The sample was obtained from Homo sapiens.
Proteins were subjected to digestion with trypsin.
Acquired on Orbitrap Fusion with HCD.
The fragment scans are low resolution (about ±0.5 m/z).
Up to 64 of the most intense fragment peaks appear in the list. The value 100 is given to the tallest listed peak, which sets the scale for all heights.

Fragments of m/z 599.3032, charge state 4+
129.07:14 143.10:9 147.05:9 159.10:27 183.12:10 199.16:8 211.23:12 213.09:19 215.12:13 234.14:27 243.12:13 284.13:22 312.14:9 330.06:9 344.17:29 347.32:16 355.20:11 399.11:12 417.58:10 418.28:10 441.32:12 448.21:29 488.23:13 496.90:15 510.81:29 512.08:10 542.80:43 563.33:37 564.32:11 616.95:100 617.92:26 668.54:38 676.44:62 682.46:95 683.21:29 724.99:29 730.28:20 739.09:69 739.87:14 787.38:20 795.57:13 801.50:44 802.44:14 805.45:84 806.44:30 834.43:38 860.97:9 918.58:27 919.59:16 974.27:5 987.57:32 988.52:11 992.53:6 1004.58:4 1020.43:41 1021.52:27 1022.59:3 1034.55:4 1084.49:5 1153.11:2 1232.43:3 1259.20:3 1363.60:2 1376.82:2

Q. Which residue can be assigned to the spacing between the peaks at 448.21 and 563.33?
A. Between the peaks lies a gap of 115.12, matching aspartate (D), for which the residue mass is 115.03.

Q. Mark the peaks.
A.
- 147.05: y1
- 234.14: y2
- 347.32: y3
- 448.21: y4
- 563.33: y5
- 676.44: y6
- 805.45: y7
- 918.58: y8
- 834.43: b6
- 1020.43: b7
- 510.81: b7^2+
- 1232.43: b9
- 616.95: b9^2+
- 1363.60: b10
- 682.46: b10^2+
- 739.09: b11^2+
- 795.57: b12^2+
- 974.27: b15^2+
- 992.53: a7
- 129.07: a1 or y1-H2O
- 159.10: immonium W
- 564.32: y5 isotope
- 806.44: y7 isotope
- 919.59: y8 isotope
- 1021.52: b7 isotope

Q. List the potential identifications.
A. REWPQHWPDMLIELDTLSK 0.99

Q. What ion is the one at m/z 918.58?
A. The peak at m/z 918.58 is assigned to y8, which represents the last 8 residues (IELDTLSK), charge 1+.